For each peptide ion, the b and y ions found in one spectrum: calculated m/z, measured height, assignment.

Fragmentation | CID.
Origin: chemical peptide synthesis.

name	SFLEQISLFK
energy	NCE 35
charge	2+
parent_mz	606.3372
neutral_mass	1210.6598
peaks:
MZ=235.108|INT=35 [b2]
MZ=294.181|INT=22 [y2]
MZ=348.192|INT=19 [b3]
MZ=407.265|INT=24 [y3]
MZ=477.234|INT=17 [b4]
MZ=489.287|INT=44 [y8++]
MZ=494.297|INT=73 [y4]
MZ=562.821|INT=5 [y9++]
MZ=718.377|INT=41 [b6]
MZ=735.440|INT=39 [y6]
MZ=805.409|INT=17 [b7]
MZ=864.483|INT=71 [y7]
MZ=918.493|INT=11 [b8]
MZ=977.567|INT=100 [y8]
MZ=1065.562|INT=22 [b9]
//

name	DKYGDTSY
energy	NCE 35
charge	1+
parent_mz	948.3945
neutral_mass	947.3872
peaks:
MZ=370.161|INT=4 [y3]
MZ=407.193|INT=23 [b3]
MZ=464.214|INT=22 [b4]
MZ=542.209|INT=4 [y5]
MZ=579.241|INT=100 [b5]
MZ=680.289|INT=65 [b6]
MZ=705.273|INT=76 [y6]
MZ=767.321|INT=88 [b7]
MZ=833.368|INT=76 [y7]
//

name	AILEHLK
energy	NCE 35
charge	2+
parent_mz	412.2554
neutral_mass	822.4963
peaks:
MZ=147.113|INT=1 [y1]
MZ=185.128|INT=20 [b2]
MZ=260.197|INT=4 [y2]
MZ=298.213|INT=2 [b3]
MZ=320.195|INT=13 [y5++]
MZ=376.737|INT=9 [y6++]
MZ=397.256|INT=3 [y3]
MZ=526.298|INT=14 [y4]
MZ=564.314|INT=4 [b5]
MZ=639.382|INT=100 [y5]
MZ=677.398|INT=6 [b6]
//